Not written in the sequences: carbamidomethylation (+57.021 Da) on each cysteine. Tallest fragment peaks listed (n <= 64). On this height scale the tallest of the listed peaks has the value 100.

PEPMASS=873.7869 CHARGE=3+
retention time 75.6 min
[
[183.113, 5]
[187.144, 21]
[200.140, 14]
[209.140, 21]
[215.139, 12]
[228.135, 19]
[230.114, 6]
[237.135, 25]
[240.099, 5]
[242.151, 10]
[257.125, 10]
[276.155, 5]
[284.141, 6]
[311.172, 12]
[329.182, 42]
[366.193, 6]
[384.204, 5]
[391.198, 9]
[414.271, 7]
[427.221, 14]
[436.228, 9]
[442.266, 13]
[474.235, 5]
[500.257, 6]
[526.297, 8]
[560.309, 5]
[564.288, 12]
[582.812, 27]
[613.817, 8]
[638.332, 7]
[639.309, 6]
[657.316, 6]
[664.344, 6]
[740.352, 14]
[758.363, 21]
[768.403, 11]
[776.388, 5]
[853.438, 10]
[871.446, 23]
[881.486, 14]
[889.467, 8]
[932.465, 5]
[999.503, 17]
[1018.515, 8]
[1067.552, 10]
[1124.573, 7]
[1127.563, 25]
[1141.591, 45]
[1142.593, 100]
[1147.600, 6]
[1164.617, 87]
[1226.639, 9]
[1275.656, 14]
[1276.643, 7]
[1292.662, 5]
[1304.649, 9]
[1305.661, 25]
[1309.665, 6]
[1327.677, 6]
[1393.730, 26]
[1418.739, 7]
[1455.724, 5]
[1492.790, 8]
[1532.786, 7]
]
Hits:
  HVFSWTLQQVTQPWLNQHLEK, almost certain, 99%
Molecular formula: C122H179N33O32 | Calculated monoisotopic mass: 2618.3394 Da | Explained intensity: 61% | Backbone bonds with an ion: 15 of 20 | Order taken from the database: H1-V2, S4-W5, N16-Q17, H18-L19, E20-K21
Marked peaks: internal QV-CO at 200.140 | a2 at 209.140 | internal QV at 228.135 | internal TQ at 230.114 | b2 at 237.135 | internal LQ at 242.151 | internal QQ at 257.125 | y2 at 276.155 | internal PW at 284.141 | b3-H2O at 366.193 | b3 at 384.204 | b7-H2O++ at 427.221 | b7++ at 436.228 | b8++ at 500.257 | y4 at 526.297 | b9++ at 564.288 | y9++ at 582.812 | b10++ at 613.817 | y10-NH3++ at 638.332 | b5-H2O at 639.309 | b5 at 657.316 | b11++ at 664.344 | b6-H2O at 740.352 | b6 at 758.363 | y6 at 768.403 | internal PWLNQH at 776.388 | b7-H2O at 853.438 | b7 at 871.446 | y7 at 881.486 | b8 at 999.503 | y8 at 1067.552 | b9 at 1127.563 | y9-NH3 at 1147.600 | y9 at 1164.617 | b10 at 1226.639 | y10-NH3 at 1275.656 | y10 at 1292.662 | b11-H2O at 1309.665 | b11 at 1327.677 | y11 at 1393.730 | b12 at 1455.724 | y12 at 1492.790
Probable second peptide in the scan: TINLYPLTNYTFGTK, charge 2, m/z 873.46; its peaks: b2 at 215.139 | b3 at 329.182 | b4 at 442.266 | y10 at 1141.591 | y11 at 1304.649

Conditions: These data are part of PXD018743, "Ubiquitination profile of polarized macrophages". Organism of origin: Mus musculus. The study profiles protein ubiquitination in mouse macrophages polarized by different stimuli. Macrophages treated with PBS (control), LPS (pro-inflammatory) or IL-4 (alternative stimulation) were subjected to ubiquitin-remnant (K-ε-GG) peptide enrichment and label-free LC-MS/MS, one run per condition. Sample conditions: material: macrophages; treatment: lipopolysaccharide; extract: K-ε-GG ubiquitin remnant peptide enrichment. Proteins were subjected to digestion with trypsin. Tandem mass spectra were obtained on Q Exactive by means of HCD fragmentation.